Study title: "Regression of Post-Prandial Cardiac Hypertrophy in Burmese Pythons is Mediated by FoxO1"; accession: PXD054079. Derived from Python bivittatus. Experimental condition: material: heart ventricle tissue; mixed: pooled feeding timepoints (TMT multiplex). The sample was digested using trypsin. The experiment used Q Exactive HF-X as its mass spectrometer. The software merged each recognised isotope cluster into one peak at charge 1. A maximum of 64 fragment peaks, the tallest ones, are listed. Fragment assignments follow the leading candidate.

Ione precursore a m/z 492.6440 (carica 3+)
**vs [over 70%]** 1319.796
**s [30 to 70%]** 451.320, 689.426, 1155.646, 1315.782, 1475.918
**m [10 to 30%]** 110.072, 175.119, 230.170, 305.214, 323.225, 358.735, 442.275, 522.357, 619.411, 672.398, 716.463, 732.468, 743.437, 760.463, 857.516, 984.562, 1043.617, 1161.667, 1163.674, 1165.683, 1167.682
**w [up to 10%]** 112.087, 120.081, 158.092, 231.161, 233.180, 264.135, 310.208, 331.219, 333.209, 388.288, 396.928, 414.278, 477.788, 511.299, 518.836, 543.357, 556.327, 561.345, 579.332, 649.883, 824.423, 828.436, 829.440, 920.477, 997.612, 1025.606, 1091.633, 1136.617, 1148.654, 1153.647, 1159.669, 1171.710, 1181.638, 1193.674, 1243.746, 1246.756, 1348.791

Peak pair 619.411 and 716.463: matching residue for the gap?
Observed 97.052, residue mass 97.053, matched to proline (P).

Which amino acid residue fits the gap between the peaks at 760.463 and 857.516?
For a gap of 97.053, the match is proline (P), with residue mass 97.053.

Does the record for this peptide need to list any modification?
Yes, it bears a TMTpro tag on the N-terminus and a TMTpro tag on K8.

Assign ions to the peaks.
y1 +K(+304.21)	451.320
y2 +A	522.357
y3 +P	619.411
y3++	310.208
y4 +P	716.463
y4++	358.735
b1++ +(+304.21)-R	231.161
b3 +VE	689.426
b4 +A	760.463
b5 +P	857.516
b6++ +P	477.788
b7 +A	1025.606
b2-NH3	543.357
b3-NH3	672.398
b4-NH3	743.437
a4	732.468
a7	997.612
p	1475.918
imm. R-NH3	112.087
whole tag	305.214

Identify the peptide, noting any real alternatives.
(+304.21)-RVEAPPAK(+304.21) [99%]

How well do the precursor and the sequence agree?
The m/z should be 492.6445 in theory, so the error is -1.0 ppm.

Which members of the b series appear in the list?
b1, b3, b4, b5, b6 and b7.